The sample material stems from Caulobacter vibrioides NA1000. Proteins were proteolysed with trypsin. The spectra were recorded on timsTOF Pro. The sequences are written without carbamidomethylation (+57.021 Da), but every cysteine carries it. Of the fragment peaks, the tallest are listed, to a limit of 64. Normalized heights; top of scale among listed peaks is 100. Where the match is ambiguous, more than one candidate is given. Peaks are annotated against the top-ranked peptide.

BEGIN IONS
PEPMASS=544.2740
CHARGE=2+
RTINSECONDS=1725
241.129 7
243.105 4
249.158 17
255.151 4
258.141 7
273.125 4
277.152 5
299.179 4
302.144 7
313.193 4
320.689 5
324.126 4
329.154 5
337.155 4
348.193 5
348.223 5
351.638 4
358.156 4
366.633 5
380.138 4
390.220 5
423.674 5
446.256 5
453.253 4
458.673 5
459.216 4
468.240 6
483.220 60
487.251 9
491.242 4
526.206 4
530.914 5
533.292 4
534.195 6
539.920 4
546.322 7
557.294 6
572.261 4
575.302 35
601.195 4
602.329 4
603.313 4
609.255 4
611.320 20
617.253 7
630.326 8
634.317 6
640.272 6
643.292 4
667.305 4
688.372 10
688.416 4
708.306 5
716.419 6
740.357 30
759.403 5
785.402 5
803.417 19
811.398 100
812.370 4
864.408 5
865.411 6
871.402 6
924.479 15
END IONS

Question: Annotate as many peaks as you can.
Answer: 329.154 y2+ +FY; 483.220 y4+ +PG; 611.320 y5+ +K; 740.357 y6+ +E; 811.398 y7+ +A; 924.479 y8+ +L; 277.152 b2+ +YL; 348.193 b3+ +A; 759.403 b7+; 459.216 b4-H2O+; 249.158 a2+

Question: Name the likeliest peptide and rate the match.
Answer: YLAEKPGFY (confidence 0.99)